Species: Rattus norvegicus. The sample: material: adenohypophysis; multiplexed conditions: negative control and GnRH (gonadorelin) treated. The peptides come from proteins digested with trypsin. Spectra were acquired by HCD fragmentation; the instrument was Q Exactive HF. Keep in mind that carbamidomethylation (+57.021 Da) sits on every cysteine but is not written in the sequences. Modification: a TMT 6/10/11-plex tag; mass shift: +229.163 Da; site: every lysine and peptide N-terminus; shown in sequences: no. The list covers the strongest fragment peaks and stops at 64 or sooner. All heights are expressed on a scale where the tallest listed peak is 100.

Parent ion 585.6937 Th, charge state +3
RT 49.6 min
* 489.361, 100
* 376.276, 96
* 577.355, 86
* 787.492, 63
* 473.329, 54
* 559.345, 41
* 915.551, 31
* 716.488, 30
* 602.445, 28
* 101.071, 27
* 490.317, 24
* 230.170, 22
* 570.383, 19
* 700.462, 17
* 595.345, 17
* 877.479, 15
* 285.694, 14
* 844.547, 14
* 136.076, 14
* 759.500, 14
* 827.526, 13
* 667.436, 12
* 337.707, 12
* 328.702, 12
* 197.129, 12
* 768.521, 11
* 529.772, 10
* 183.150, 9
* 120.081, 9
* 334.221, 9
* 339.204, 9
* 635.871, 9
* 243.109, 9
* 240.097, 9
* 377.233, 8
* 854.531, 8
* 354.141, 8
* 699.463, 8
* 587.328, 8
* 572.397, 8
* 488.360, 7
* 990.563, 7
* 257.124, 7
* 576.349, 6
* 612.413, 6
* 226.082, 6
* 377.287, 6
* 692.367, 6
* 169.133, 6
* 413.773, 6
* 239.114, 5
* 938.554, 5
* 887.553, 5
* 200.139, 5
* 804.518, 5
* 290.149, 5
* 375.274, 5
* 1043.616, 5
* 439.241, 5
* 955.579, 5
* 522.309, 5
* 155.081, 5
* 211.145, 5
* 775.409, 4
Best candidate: LFPLPGYAPPPK [99%]
Modified residues: only the fixed ones
Elemental formula: C82[13C]8H137N15[15N]2O18
Monoisotopic mass: 1754.0537 Da
Mass error: +3.2 ppm
Cleavages seen: 7 of 11
Assignments: 376.28 [y1 +K], 473.33 [y2 +P], 570.38 [y3 +P], 285.69 [y3++], 667.44 [y4 +P], 334.22 [y4++], 490.32 [b2 +LF], 700.46 [b4 +PL], 854.53 [b6 +PG], 120.08 [immonium F], 136.08 [immonium Y], 230.17 [cleaved tag]